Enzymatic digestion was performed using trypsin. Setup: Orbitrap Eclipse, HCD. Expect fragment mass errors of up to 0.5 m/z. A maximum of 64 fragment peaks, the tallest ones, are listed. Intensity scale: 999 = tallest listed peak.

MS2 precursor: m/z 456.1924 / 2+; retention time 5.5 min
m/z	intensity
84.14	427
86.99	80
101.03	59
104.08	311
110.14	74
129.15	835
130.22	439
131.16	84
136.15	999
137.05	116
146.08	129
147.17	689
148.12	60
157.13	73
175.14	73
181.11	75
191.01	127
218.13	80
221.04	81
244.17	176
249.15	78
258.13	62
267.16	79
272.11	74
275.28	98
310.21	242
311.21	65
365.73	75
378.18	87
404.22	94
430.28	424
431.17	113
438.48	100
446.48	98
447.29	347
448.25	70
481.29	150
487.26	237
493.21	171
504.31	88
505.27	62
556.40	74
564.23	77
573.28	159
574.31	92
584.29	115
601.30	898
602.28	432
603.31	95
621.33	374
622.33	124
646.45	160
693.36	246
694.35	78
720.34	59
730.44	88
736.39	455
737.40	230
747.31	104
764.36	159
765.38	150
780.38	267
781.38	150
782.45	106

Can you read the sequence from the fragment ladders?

The precursor ion (m/z 456.1924, charge 2+) has a neutral mass of 910.370 Da.

y ions: C-terminus first, starting mass water plus a proton (19.018):
y1 147.17: +128.15 = K/Q
y2 218.13: +70.96 = A
y3 275.28: +57.15 = G
y4 404.22: +128.94 = E
y? 693.36: +289.14 = tentatively C(+57.02) + E, order unknown
y? 780.38: +87.02 = S
From the last y ion to the whole peptide (MH+): 131.00 = M

From these steps alone: MS<289.14>EGA(K/Q).

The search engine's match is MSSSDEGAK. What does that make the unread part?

289.14: SSD, 289.091 by calculation
Its calculated mass is 910.370 Da, and the precursor gives 910.370.

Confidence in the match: 99%
Labelled peaks: 129.15: y1-H2O; 147.17: y1; 191.01: a2; 218.13: y2; 258.13: y3-NH3; 275.28: y3; 404.22: y4; 447.29: precursor-H2O++; 693.36: y7; 747.31: b8-H2O; 780.38: y8; 781.38: y8 M+1